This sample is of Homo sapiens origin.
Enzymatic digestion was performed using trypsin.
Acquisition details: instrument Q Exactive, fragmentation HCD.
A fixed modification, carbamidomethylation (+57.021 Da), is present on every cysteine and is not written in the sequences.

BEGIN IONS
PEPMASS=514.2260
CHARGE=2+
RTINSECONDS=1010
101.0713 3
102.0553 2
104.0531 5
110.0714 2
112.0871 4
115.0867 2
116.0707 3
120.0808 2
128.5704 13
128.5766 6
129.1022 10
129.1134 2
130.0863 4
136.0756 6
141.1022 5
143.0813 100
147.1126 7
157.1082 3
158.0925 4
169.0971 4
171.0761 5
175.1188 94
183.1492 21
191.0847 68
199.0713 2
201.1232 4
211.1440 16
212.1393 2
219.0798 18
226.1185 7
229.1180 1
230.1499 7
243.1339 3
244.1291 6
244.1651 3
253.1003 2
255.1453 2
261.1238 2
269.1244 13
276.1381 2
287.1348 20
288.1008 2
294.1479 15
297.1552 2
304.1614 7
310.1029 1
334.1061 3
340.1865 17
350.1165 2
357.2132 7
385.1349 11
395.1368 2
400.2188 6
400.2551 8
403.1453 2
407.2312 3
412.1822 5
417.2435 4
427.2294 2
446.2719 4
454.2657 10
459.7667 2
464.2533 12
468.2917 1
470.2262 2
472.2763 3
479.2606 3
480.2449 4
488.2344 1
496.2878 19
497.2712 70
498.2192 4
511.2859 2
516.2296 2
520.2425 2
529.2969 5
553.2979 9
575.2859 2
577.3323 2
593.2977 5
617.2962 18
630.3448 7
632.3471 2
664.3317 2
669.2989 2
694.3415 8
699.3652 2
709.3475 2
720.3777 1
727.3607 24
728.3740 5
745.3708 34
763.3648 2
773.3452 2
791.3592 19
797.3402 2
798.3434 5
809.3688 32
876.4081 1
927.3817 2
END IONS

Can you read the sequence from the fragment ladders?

The precursor is at m/z 514.2260, its charge is 2+, and its neutral mass is 1026.437 Da.

Series: y; read from: C-terminus; start: water plus a proton (19.018):
y1 147.1126: +128.0948 = K
y2 294.1479: +147.0353 = M(+15.99)
y3 407.2312: +113.0833 = L/I
y4 464.2533: +57.0221 = G
y5 593.2977: +129.0444 = E
y6 694.3415: +101.0438 = T
y7 809.3688: +115.0273 = maybe D
Interval from the last y ion to the full peptide (MH+): 218.08 = a gap consistent with A + M(+15.99), or M + S

The b-ion series, read from the N-terminus, with a start of 1.007 (one proton):
b2 219.0798: +218.0725 = a gap consistent with A + M(+15.99), or M + S
b3 334.1061: +115.0263 = maybe D

The steps fix <gap 218.0725><gap 115.0263>TEGLM(ox)K, where a mass stands for residues that they leave open. Any L could be I.

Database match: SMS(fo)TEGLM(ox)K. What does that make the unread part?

218.0725 = SM (calculated 218.073)
115.0263 = S(fo) (calculated 115.027)
Peptide mass: 1026.436 Da (calculated).

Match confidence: 0.90
Fragment matches:
m/z 147.1126: y(1)
m/z 294.1479: y(2)
m/z 407.2312: y(3)
m/z 464.2533: y(4)
m/z 593.2977: y(5)
m/z 297.1552: y(5)^2
m/z 694.3415: y(6)
m/z 809.3688: y(7)
m/z 219.0798: b(2)
m/z 334.1061: b(3)
m/z 129.1022: y(1)-18
m/z 130.0863: y(1)-17
m/z 230.1499: y(2)-64
m/z 276.1381: y(2)-18
m/z 400.2551: y(4)-64
m/z 529.2969: y(5)-64
m/z 575.2859: y(5)-18
m/z 630.3448: y(6)-64
m/z 745.3708: y(7)-64
m/z 791.3592: y(7)-18
m/z 876.4081: y(8)-64
m/z 191.0847: a(2)
m/z 403.1453: int S(fo)TEG
m/z 102.0553: E immonium
m/z 104.0531: M immonium